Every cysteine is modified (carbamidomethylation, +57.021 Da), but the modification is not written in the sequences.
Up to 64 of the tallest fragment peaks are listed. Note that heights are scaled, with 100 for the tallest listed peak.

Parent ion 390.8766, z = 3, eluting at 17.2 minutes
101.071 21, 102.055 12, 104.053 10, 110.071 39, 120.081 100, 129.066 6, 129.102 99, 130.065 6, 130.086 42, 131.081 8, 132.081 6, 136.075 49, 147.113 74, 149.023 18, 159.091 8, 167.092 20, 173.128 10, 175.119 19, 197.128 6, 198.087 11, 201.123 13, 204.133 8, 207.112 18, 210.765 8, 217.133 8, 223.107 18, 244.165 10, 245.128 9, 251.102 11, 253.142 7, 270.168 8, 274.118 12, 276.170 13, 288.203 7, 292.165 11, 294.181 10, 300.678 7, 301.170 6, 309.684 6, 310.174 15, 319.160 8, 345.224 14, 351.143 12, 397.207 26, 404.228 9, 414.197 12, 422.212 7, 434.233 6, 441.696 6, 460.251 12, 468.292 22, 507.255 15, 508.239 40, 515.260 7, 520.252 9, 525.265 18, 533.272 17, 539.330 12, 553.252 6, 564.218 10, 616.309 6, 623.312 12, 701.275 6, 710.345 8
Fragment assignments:
| m/z | ion |
|---|---|
| 101.071 | Q immonium |
| 102.055 | E immonium |
| 120.081 | F immonium |
| 129.102 | y1-H2O |
| 130.086 | y1-NH3 |
| 136.075 | Y immonium |
| 147.113 | y1 |
| 276.170 | b2 |
| 292.165 | y2-H2O |
| 310.174 | y2 |
| 397.207 | y3 |
| 404.228 | b3 |
| 507.255 | y4-H2O |
| 508.239 | y4-NH3 |
| 515.260 | b4-H2O |
| 525.265 | y4 |
| 533.272 | b4 |
Match: FKQELQSYK
Confidence in the match: 99%
Alternatives: none
Mods: none
Molecular formula: C54H83N13O16
Error: -0.1 ppm
Explained intensity: 53%
Bonds covered: 7 of 8
Protein match: Major antigen-like (LOC116302485, A0A6P8ILG1)
Observed mass: 1169.608 Da
Residues the ladder does not order: F1-K2

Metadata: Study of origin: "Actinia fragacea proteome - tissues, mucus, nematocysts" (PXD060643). Organism(s): Actinia fragacea. Experimental condition: extract: SDT buffer protein extract, trypsin digest. The proteins underwent trypsin digestion. Analysis was carried out on Q Exactive HF.